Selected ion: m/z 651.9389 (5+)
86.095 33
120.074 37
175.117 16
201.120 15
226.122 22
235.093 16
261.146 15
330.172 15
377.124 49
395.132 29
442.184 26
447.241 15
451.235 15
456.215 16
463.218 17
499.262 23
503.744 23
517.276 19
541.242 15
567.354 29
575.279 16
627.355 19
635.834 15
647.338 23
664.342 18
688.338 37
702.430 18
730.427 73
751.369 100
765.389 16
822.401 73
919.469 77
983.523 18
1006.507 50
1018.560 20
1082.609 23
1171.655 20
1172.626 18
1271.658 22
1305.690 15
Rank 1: LRPLSYPQTDVFLIC[Carbamidomethyl]FSLVSPASFENVR
Confidence: 90%
PTMs: carbamidomethylation on C15 | Chemical formula: C150H231N37O42S | Calculated monoisotopic mass: 3254.6798 Da | Precursor mass error: -6.7 ppm | Matched intensity: 55% | Cleavages seen: 11 of 27 | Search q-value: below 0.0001 | Order not shown by the fragments: L1-S5, P7-V11, F12-F16, S17-V19, E25-V27
Marked peaks: L/I immonium (86.095), y1 (175.117), y8-H2O(2+) (451.235), int. TDVF (463.218), y4-H2O (499.262), y9(2+) (503.744), y4 (517.276), b5 (567.354), b11(2+) (635.834), y5 (664.342), a6 (702.430), b6 (730.427), y6 (751.369), y7 (822.401), y8 (919.469), y9 (1006.507), y12 (1305.690)

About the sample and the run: Source organism: Homo sapiens. The protease here was trypsin. The peptides were measured on TripleTOF 5600.